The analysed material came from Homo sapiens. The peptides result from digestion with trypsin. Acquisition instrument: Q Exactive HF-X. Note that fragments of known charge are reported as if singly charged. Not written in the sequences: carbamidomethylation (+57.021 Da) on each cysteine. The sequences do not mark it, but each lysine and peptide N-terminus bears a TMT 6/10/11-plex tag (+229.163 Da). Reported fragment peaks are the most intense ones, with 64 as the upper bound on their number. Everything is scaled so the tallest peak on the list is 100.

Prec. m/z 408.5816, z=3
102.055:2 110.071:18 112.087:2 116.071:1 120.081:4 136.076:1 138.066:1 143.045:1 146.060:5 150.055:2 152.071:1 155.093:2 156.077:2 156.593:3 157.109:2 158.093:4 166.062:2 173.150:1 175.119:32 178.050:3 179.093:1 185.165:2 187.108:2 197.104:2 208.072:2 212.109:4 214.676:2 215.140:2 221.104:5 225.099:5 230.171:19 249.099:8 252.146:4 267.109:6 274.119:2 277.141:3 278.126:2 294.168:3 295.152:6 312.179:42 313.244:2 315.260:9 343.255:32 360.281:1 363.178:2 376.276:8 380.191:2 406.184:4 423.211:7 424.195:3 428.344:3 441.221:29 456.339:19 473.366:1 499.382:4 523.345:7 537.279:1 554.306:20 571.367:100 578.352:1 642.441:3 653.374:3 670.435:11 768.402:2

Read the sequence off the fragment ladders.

The neutral mass is 1222.723 Da for the 3+ precursor at m/z 408.5816.

Take water plus a proton (19.018) as the start and read the y series from the C-terminus:
y1 175.119: +156.101 = R
y2 312.179: +137.060 = H
y3 441.221: +129.042 = E
y4 554.306: +113.085 = L/I
y5 653.374: +99.068 = V
y6 768.402: +115.028 = D
From: last y ion; to: whole peptide (MH+); difference: 455.33 = maybe L/I + L/I, after taking off the terminal +229.16

b series, N-terminal residue first, counted from a proton (1.007):
b1 343.255: +342.248 = L/I with the terminal +229.16
b2 456.339: +113.084 = L/I
b3 571.367: +115.028 = D
b4 670.435: +99.068 = V

Matched peptide: LIDVIEHR. Calculated mass: 1222.724 Da. These steps cannot tell L from I.

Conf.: 0.99
Annotation: {"imm. E": 102.055, "imm. H": 110.071, "imm. R-NH3": 112.087, "y2++": 156.593, "y1-H2O+": 157.109, "y1-NH3+": 158.093, "y1+": 175.119, "y3-H2O++": 212.109, "whole tag": 230.171, "internal-EH-H2O": 249.099, "internal-EH": 267.109, "y2-H2O+": 294.168, "y2-NH3+": 295.152, "y2+": 312.179, "a1+": 315.260, "b1+": 343.255, "internal-IEH": 380.191, "y3-H2O+": 423.211, "y3-NH3+": 424.195, "a2+": 428.344, "y3+": 441.221, "b2+": 456.339, "y4-NH3+": 537.279, "y4+": 554.306, "b3+": 571.367, "a4+": 642.441, "y5+": 653.374, "b4+": 670.435, "y6+": 768.402}